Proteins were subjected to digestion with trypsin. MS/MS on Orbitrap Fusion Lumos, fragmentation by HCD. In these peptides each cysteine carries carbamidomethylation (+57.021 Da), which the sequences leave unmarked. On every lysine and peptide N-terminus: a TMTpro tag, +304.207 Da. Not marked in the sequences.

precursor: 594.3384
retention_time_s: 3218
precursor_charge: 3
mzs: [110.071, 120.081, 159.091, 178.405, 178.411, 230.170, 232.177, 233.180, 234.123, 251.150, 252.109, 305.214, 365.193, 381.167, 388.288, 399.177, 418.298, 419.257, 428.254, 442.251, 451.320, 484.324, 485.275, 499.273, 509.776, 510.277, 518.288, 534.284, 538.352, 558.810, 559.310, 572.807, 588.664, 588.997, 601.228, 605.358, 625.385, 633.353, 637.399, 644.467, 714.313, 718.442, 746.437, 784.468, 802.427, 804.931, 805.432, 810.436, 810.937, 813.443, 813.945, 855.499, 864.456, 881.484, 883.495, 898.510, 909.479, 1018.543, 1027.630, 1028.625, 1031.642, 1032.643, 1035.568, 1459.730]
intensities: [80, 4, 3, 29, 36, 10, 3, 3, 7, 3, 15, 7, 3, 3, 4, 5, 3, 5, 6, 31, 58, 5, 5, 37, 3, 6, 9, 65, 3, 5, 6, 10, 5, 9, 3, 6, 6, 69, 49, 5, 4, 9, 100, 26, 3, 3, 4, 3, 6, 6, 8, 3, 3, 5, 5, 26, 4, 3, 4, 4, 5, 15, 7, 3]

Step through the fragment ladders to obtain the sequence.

Neutral precursor mass: 1779.993 Da, from m/z 594.3384 at charge 3+.

The y series goes from the C-terminus, and its starting value is water plus a proton (19.018):
y1 451.320: +432.302 = K(+304.21)
y2 637.399: +186.079 = W
y3 784.468: +147.069 = F
y4 898.510: +114.042 = N
y5 1035.568: +137.058 = H
From the last y ion to the intact peptide (MH+): 745.43 = a gap (residues unknown)

Here is the b series, read from the N-terminus and starting from a proton (1.007):
b1 419.257: +418.250 = N with the terminal +304.21
b2 534.284: +115.027 = D
b3 633.353: +99.069 = V
b4 746.437: +113.084 = L/I
b5 883.495: +137.058 = H

The peptide in the match is NDVLHNFWK, at 1779.992 Da by calculation. Note that the steps do not separate L from I.

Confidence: 0.99
Fragment ions: b4 = 746.437, H immonium = 110.071, b3 = 633.353, b2 = 534.284, y1 = 451.320, y2 = 637.399, b6++ = 499.273, b5++ = 442.251, y4 = 898.510, y3 = 784.468, HN internal = 252.109, b7++ = 572.807, y5++ = 518.288, a4 = 718.442, p-NH3+++ isotope = 588.997, cleaved tag = 305.214, y5 = 1035.568, a3 = 605.358, y4-NH3 = 881.484, b5 = 883.495, HNF internal = 399.177, p-NH3+++ = 588.664, b1 = 419.257, F immonium = 120.081, LH internal = 251.150, W immonium = 159.091, LHN internal = 365.193, y5-NH3++ = 509.776, y5-NH3 = 1018.543, a5 = 855.499